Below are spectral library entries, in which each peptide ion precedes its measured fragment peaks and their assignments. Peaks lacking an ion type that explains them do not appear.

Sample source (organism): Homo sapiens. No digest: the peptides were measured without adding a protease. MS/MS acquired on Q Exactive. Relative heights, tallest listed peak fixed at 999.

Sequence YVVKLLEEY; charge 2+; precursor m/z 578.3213
136.076 999 Y immonium
182.081 713 y1
235.143 517 a2
243.134 60 internal LE
263.139 202 b2
293.113 186 y2-18
484.312 50 internal KLLE
603.386 47 b5
716.469 45 b6
794.424 131 y6
845.509 88 b7
893.500 300 y7
How sure: confident

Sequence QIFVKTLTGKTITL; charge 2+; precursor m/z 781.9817
214.155 999 a2
215.139 337 y2-18
224.140 153 b2-18
233.150 319 y2
242.151 544 b2
371.207 240 b3-18
372.189 159 b3-17
389.219 608 b3
600.860 41 b11-17(2+)
609.361 188 b11(2+)
733.448 261 y7
773.475 328 p-17(2+)
931.565 197 b8
947.575 314 y9
1075.672 657 y10
1174.754 215 y11
1199.710 870 b11-18
1321.808 742 y12
How sure: confident

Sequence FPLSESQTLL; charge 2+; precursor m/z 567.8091
132.102 268 y1
217.134 63 a2
245.128 97 b2
245.186 140 y2
298.177 60 internal PLS
427.220 109 internal PLSE
556.273 62 b5-18
559.294 58 p-17(2+)
574.289 148 b5
642.312 88 internal PLSESQ
661.316 78 b6
672.355 57 y6-18
761.384 94 a7
771.365 94 b7-18
789.377 176 b7
872.417 999 b8-18
890.421 368 b8
How sure: confident

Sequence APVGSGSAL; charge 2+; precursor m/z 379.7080
132.102 999 y1
141.102 105 a2
169.097 171 b2
169.133 127 internal PV-28
197.130 89 internal PV
203.139 201 y2
250.157 39 b3-18
254.149 134 internal PVG
268.166 143 b3
325.187 91 b4
341.183 97 internal PVGS
394.208 105 b5-18
398.205 62 internal PVGSG
412.218 52 b5
451.231 48 b6-18
469.241 100 b6
485.238 97 internal PVGSGS
528.281 164 a7
538.262 885 b7-18
556.272 389 b7
599.317 249 a8
609.298 480 b8-18
627.308 294 b8
How sure: probable

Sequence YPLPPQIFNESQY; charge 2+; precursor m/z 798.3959
120.079 340 F immonium
136.076 311 Y immonium
182.081 249 y1
183.149 102 internal PL-28
211.145 139 internal PL
216.098 201 internal SQ
226.082 115 internal NE-18
226.117 71 internal PQ
233.129 75 a2
244.093 213 internal NE
261.124 253 b2
262.119 104 internal FN
292.129 413 y2-18
293.113 292 y2-17
310.140 99 y2
323.172 175 internal PPQ
374.208 150 b3
380.144 125 y3-17
391.161 73 internal FNE
436.257 253 internal LPPQ
471.261 79 b4
583.327 153 internal PPQIF
600.312 107 internal PQIFN
696.373 420 b6
729.357 93 internal PQIFNE
781.463 147 a7
809.457 999 b7
928.531 126 a8
956.525 460 b8
1070.570 434 b9
1199.609 376 b10
1222.579 120 y10
1268.630 315 b11-18
How sure: probable